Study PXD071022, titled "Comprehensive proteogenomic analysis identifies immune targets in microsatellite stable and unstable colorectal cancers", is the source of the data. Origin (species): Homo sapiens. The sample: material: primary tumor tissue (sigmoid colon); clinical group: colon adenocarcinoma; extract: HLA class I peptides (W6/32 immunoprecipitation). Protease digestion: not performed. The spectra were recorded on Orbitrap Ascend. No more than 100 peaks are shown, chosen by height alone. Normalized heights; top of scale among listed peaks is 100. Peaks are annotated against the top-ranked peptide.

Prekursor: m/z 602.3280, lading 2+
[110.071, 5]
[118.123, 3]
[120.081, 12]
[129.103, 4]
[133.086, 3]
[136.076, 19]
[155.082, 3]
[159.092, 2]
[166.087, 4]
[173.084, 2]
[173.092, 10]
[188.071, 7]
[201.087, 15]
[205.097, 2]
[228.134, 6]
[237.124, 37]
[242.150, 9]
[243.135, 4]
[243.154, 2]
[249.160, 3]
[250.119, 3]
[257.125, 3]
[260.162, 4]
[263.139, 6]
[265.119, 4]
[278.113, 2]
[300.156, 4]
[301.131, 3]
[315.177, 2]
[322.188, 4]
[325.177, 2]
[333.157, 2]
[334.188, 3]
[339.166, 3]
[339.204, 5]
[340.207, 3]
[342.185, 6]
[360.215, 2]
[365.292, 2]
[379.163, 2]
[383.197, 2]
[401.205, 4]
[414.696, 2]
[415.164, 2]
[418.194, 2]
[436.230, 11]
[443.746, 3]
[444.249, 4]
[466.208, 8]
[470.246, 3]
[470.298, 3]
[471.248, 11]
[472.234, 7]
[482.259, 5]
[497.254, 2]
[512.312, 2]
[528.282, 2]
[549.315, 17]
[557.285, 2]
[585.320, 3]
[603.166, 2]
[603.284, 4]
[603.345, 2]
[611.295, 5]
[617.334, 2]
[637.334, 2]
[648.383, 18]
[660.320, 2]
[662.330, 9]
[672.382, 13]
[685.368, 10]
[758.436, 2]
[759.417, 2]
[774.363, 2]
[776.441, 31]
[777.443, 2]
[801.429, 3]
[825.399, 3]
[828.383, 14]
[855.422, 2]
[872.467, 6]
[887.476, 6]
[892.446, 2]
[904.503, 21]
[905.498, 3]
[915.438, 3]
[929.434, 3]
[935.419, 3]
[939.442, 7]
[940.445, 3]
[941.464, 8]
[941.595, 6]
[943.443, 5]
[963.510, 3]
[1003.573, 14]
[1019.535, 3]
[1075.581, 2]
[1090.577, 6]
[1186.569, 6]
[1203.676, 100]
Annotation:
y1 +F	166.087
y2 +R	322.188
y3 +N	436.230
y4 +L	549.315
y5 +V	648.383
y6 +Q	776.441
y7 +Q	904.503
y8 +V	1003.573
b2 +AE	201.087
b3 +V	300.156
y6-NH3	759.417
y7-NH3	887.476
b6-H2O	637.334
a2	173.092
imm. F	120.081
y6 isotope	777.443
y7 isotope	905.498
Best match: AEVQQVLNRF
Estimated confidence: 99%
Close rivals: nothing close
Chemical formula: C53H86N16O16 | Monoisotopic mass: 1202.6408 Da | Precursor mass error: +0.6 ppm | Explained intensity: 27% | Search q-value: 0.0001 | Protein's organism: Homo sapiens | Residues the ladder does not order: A1-E2
Probably co-isolated: TYNYPVHYF, 2+, precursor 602.28. Ions: b2 265.119, b3 379.163, y3 466.208, y5 662.330, y6 825.399, y7 939.442